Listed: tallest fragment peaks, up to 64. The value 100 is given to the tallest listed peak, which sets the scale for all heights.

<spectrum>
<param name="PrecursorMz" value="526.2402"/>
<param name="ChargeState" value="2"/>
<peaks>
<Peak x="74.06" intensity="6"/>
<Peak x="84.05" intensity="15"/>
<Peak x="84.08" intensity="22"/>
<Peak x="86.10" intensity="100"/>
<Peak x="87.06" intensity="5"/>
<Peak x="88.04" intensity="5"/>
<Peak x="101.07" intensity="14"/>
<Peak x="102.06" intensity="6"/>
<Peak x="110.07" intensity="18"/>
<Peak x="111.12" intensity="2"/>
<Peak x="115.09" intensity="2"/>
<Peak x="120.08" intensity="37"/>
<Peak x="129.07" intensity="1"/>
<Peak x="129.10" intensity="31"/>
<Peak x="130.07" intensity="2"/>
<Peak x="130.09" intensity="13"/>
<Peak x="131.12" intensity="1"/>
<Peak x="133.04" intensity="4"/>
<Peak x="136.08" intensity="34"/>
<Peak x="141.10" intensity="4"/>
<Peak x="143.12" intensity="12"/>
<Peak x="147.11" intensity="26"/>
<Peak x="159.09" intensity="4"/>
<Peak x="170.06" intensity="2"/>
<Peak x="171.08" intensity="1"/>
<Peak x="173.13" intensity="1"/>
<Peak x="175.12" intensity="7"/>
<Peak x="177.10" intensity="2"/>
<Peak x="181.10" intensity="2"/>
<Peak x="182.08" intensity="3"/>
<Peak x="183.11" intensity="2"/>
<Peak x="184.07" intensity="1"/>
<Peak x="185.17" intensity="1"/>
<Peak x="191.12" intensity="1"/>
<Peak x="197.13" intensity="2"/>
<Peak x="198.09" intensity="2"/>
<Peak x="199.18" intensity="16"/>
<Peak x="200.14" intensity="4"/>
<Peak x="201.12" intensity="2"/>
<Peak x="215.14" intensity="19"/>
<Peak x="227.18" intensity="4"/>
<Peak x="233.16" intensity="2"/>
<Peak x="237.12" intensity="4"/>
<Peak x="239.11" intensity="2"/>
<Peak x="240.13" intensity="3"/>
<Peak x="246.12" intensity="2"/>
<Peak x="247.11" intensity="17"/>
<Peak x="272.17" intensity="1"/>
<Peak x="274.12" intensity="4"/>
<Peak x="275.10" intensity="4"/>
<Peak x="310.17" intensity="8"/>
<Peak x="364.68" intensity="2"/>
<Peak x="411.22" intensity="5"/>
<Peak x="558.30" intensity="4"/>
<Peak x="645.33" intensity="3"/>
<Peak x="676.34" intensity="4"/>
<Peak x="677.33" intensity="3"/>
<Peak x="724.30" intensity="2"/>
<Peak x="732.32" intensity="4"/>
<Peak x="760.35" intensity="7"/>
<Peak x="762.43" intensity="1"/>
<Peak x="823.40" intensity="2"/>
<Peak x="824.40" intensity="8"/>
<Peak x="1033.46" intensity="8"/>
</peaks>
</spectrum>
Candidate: QYDSFTYK
How sure: almost certain
Modified residues: none
Elemental formula: C49H66N10O16
Error: +0.0 ppm
Share of listed intensity explained: 45%
Protein: Transmembrane emp24 domain-containing protein 3 (Tmed3, Q78IS1)
Measured neutral mass: 1050.466 Da
Fragment assignments: 74.06 = imm T | 84.05 = imm Q-NH3 | 84.08 = imm K-NH3 | 88.04 = imm D | 101.07 = a1 | 120.08 = imm F | 129.10 = y1-H2O | 130.09 = y1-NH3 | 136.08 = imm Y | 147.11 = y1 | 274.12 = b2-H2O | 275.10 = b2-NH3 | 310.17 = y2 | 411.22 = y3 | 558.30 = y4 | 645.33 = y5 | 724.30 = b6-H2O | 760.35 = y6

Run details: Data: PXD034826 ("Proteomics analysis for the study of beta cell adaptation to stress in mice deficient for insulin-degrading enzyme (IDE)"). Organism(s): Mus musculus. The protease used was trypsin. Note that the instrument was timsTOF. Processing: isotope clusters collapsed and converted to charge 1; other peaks left as measured.